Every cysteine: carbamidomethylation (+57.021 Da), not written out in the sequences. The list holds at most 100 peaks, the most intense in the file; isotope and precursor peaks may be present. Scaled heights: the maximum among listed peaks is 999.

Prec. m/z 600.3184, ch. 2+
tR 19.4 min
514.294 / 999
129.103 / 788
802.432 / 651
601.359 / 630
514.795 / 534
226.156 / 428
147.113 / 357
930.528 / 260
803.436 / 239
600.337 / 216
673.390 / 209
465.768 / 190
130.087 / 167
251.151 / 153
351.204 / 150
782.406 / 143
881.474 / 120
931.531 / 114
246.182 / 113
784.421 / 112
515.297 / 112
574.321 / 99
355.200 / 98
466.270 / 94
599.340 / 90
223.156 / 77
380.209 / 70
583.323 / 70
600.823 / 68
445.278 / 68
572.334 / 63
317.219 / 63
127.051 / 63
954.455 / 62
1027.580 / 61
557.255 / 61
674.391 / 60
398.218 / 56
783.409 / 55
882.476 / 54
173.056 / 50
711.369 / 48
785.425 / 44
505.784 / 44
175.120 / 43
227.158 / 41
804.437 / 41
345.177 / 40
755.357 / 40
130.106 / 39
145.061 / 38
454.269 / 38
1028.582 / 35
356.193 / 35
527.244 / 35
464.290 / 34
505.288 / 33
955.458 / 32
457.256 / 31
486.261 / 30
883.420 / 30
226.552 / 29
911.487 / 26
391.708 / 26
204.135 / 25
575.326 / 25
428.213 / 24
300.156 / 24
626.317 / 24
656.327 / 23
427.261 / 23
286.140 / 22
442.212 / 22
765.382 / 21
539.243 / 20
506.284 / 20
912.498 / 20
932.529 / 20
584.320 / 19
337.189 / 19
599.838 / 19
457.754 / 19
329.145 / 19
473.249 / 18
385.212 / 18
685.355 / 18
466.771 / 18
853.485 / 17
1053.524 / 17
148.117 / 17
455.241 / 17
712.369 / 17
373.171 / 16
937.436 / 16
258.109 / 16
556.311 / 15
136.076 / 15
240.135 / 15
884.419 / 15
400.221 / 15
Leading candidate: GDPKEVEQAVK 99%
Modifications: none
Elemental formula: C51H86N14O19
Share of listed intensity explained: 71%
Bonds covered: 9 of 10
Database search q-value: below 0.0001
Protein: ABC-type Fe3+-hydroxamate transport system, periplasmic component (Ferpe_0795, H9UBL8)
Position in protein: 246-256
Taxon: Fervidobacterium pennivorans
Residues the ladder does not order: G1-D2
Peak annotations: 129.10 = y1-H2O, 130.09 = y1-NH3, 130.11 = y1-H2O iso1, 145.06 = a2, 147.11 = y1, 148.12 = y1 iso1, 173.06 = b2, 226.16 = internal PK, 227.16 = internal PK iso1, 246.18 = y2, 258.11 = internal EQ, 317.22 = y3, 329.15 = internal EQA, 337.19 = internal PKE-H2O, 355.20 = internal PKE, 428.21 = internal VEQA, 442.21 = b8(2+), 445.28 = y4, 454.27 = internal PKEV, 457.26 = y8-NH3(2+), 457.75 = y8-NH3(2+) iso1, 465.77 = y8(2+), 466.27 = y8(2+) iso1, 466.77 = y8(2+) iso2, 486.26 = internal KEVE, 505.29 = y9-H2O(2+), 505.78 = y9-NH3(2+), 506.28 = y9-NH3(2+) iso1, 514.29 = y9(2+), 514.80 = y9(2+) iso1, 515.30 = y9(2+) iso2, 527.24 = b5, 556.31 = y5-H2O, 574.32 = y5, 575.33 = y5 iso1, 626.32 = b6, 673.39 = y6, 674.39 = y6 iso1, 711.37 = internal PKEVEQ, 712.37 = internal PKEVEQ iso1, 755.36 = b7, 784.42 = y7-H2O, 785.43 = y7-H2O iso1, 802.43 = y7, 803.44 = y7 iso1, 804.44 = y7 iso2, 883.42 = b8, 884.42 = b8 iso1, 930.53 = y8, 931.53 = y8 iso1, 932.53 = y8 iso2, 937.44 = b9-NH3, 954.46 = b9, 955.46 = b9 iso1, 1027.58 = y9, 1028.58 = y9 iso1, 1053.52 = b10

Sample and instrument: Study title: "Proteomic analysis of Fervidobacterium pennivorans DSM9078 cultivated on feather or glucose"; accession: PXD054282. Species sampled: Fervidobacterium pennivorans DSM 9078. Enzyme: trypsin. Instrument for these spectra: Orbitrap Exploris 480.